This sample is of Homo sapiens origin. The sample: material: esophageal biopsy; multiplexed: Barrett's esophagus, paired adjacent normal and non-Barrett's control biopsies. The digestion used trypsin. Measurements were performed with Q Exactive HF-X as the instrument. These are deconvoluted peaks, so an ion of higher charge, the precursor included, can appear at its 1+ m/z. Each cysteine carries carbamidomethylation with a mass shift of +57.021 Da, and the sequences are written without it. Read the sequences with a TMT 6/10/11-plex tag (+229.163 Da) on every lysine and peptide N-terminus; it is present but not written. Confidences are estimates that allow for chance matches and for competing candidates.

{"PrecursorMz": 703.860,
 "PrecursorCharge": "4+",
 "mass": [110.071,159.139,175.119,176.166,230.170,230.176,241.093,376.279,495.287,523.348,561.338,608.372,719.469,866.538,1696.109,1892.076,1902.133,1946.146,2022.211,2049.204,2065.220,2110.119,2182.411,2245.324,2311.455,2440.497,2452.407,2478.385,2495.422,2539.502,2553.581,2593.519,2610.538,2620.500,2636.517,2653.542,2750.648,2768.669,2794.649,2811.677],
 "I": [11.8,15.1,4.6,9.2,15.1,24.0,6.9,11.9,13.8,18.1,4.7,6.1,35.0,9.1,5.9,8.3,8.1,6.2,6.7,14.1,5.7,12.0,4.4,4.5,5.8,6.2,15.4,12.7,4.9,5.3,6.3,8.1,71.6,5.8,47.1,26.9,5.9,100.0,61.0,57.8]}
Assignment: QHIVNDM(ox)NPGNLHLFINAYNSR 60%
Neutral mass: 2811.411 Da
Assignments:
110.071 → imm H
175.119 → y(1)
230.170 → intact tag
495.287 → b(2)
608.372 → b(3)